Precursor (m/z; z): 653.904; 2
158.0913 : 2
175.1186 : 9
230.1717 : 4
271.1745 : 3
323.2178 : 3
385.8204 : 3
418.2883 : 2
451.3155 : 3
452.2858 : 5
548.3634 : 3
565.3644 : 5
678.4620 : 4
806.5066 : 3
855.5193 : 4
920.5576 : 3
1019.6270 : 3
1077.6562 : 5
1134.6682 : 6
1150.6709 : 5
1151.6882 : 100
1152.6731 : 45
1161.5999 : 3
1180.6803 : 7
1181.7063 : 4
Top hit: (+304.21)-FLIQNVLR
Confidence in the match: confident
Modifications: a TMTpro tag on the N-terminus
Theoretical neutral mass: 1305.8093 Da
Share of listed intensity explained: 16%
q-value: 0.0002
Source protein: Isoleucine--tRNA ligase, cytoplasmic (IARS1, P41252)
Location: 662-669
Protein's organism: Homo sapiens
Residues the ladder does not order: none
Interpreted peaks: 175.1186 y1, 452.2858 b1, 565.3644 b2, 678.4620 b3, 806.5066 b4, 920.5576 b5, 1019.6270 b6, 158.0913 y1-NH3, 271.1745 y2-NH3

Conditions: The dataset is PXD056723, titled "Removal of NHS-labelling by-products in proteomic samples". Species listed for the study: Homo sapiens and Bos taurus. Digestion enzyme: trypsin. Instrument used: Orbitrap Ascend. Fragmentation used: HCD.